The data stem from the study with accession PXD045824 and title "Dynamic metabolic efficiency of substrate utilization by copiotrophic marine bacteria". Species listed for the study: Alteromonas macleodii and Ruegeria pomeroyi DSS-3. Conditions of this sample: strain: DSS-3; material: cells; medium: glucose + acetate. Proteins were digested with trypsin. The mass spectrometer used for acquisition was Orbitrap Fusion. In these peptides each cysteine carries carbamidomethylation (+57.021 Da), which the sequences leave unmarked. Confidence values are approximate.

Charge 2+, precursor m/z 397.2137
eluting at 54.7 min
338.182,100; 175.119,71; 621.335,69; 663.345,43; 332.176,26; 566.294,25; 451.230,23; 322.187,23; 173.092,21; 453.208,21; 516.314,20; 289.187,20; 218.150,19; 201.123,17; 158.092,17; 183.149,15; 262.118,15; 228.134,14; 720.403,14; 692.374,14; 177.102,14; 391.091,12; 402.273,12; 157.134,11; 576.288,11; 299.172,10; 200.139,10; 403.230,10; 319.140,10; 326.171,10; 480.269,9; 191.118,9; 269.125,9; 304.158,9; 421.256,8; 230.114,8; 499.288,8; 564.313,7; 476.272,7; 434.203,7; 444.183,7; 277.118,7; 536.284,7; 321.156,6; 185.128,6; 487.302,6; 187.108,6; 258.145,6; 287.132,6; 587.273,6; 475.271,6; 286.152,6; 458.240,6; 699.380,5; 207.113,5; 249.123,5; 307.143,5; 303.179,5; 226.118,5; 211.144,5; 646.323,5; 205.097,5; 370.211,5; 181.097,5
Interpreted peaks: y1 = 175.119, y2 = 304.158, y3 = 451.230, y4 = 564.313, y5 = 621.335, y6 = 692.374, b2 = 173.092, b3 = 230.114, y1-NH3 = 158.092, y2-H2O = 286.152, y2-NH3 = 287.132, y3-NH3 = 434.203
Peptide call: TAGLFER, probability 99%
Chemical formula: C35H56N10O11
Error: -0.2 ppm
Bond coverage: 6 of 6
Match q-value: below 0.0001
Protein: Precorrin-2 C20-methyltransferase (cobI, Q5LPI2)
Residues: 196-202
Taxon: Ruegeria pomeroyi
Order not fixed by the main ion series: none